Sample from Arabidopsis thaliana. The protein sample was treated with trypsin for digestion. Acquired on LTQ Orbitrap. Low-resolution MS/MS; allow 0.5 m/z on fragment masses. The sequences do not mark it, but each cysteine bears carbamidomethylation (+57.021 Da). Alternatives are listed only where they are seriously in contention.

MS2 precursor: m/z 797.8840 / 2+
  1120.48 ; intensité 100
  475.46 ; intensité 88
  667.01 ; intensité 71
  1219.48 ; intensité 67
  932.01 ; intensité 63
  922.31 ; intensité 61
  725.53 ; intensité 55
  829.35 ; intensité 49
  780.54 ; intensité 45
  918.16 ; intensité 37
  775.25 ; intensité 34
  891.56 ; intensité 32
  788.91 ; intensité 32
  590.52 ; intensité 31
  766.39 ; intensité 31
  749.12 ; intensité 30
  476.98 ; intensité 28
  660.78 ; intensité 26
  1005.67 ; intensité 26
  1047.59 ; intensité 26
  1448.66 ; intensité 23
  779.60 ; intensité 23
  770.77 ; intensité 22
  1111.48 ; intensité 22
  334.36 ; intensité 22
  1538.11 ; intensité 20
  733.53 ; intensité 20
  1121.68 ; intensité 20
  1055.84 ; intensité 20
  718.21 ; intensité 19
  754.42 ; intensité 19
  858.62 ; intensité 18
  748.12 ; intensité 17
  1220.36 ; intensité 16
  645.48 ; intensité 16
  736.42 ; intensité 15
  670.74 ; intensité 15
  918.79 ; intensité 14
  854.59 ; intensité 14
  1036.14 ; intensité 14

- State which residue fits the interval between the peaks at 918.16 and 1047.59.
  The separation is 129.43, consistent with glutamate (E) at residue mass 129.04.

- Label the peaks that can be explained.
  y5 = 475.46; y6 +D = 590.52; y9 +SQL = 918.16; y10 +E = 1047.59; y12 +GD = 1219.48; y13++ +L = 667.01; b9 = 1005.67; b10 +D = 1120.48; b14 = 1448.66; a7 = 736.42; parent-H2O++ = 788.91; y12 M+1 = 1220.36

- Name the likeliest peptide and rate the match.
  VYLGDESQLDPSSGK
Confidence in the match: 99%
Not ruled out: n/a

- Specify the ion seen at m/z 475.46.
  That's y5 at m/z 475.46, in other words the last 5 residues (PSSGK), charge 1+.

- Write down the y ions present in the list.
  y5, y6, y9, y10, y12 and y13.